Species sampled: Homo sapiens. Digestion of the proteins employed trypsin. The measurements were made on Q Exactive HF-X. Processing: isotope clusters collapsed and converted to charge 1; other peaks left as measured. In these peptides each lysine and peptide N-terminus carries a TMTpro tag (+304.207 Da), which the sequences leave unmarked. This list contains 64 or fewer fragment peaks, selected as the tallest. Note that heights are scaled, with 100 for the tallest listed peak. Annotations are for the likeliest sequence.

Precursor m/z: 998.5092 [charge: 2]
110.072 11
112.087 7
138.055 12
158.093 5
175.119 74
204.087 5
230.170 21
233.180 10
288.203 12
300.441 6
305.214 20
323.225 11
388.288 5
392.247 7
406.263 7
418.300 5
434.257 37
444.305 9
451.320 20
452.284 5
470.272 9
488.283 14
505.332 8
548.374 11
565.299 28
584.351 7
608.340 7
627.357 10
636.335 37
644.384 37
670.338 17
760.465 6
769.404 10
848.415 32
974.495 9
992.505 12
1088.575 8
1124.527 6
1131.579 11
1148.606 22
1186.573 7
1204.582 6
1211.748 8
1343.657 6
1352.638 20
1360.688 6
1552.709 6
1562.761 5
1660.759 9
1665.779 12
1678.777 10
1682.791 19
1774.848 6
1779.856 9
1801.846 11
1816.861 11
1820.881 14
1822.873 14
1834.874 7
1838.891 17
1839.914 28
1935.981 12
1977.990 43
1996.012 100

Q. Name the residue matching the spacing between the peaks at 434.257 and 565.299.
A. Peak-to-peak difference 131.042; matches methionine (M), residue mass 131.040.

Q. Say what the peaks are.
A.
  175.119 y1 +R
  444.305 y3 +LR
  644.384 y5 +AE
  1148.606 y9
  1360.688 y11 +PD
  1562.761 y13 +MA
  434.257 b1 +E
  565.299 b2 +M
  636.335 b3 +A
  848.415 b5 +PD
  1124.527 b7 +FE
  1352.638 b9 +LD
  1552.709 b11 +AE
  158.093 y1-NH3
  627.357 y5-NH3
  1131.579 y9-NH3
  1343.657 y11-NH3
  406.263 a1
  608.340 a3
  1996.012 prec
  470.272 int(AELR)
  112.087 imm(R-NH3)
  305.214 tag ion

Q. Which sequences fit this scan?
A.
* EMAPDFELDAELRR: 0.99

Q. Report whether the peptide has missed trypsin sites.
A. 1 missed: after R13.